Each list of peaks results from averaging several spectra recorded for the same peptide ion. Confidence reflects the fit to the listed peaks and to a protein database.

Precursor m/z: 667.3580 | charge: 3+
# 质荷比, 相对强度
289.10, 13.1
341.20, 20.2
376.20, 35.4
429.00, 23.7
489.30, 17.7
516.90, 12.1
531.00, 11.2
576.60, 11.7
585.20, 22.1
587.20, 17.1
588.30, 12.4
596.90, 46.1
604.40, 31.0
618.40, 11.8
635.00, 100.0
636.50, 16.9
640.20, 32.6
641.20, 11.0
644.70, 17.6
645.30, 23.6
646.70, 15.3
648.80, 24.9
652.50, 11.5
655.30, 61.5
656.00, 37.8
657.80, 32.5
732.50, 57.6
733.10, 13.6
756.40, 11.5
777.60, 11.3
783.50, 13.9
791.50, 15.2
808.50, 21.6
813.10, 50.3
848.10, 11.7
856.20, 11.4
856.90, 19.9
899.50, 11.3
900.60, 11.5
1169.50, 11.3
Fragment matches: 289.10 is y2 +NR | 376.20 is y3 +S | 489.30 is y4 +L | 604.40 is y5 +D | 732.50 is y6 +Q | 516.90 is y9++ +SNV | 596.90 is y10++ +C(+57.02) | 808.50 is b8 | 585.20 is b11++ +C(+57.02)SN | 635.00 is b12++ +V | 756.40 is b14++ +QD | 813.10 is b15++ +L | 856.90 is b16++ +S | 899.50 is y16-H2O++ | 791.50 is b8-NH3
Sequence: AIGLLNLIC(+57.02)SNVQDLSNR
Posterior probability: 90%
PTMs: carbamidomethylation on C9
Theoretical neutral mass: 1999.0521 Da
Explained intensity: 49%
Backbone bonds with an ion: 8 of 17
From protein: Uncharacterized transcriptional regulatory protein C320.03 (SPCC320.03, O59780)
Location: 526-543
Organism: Schizosaccharomyces pombe

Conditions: Material from Schizosaccharomyces pombe was analysed. Note that fragmentation was by CID. Fragment tolerance: 0.5 m/z.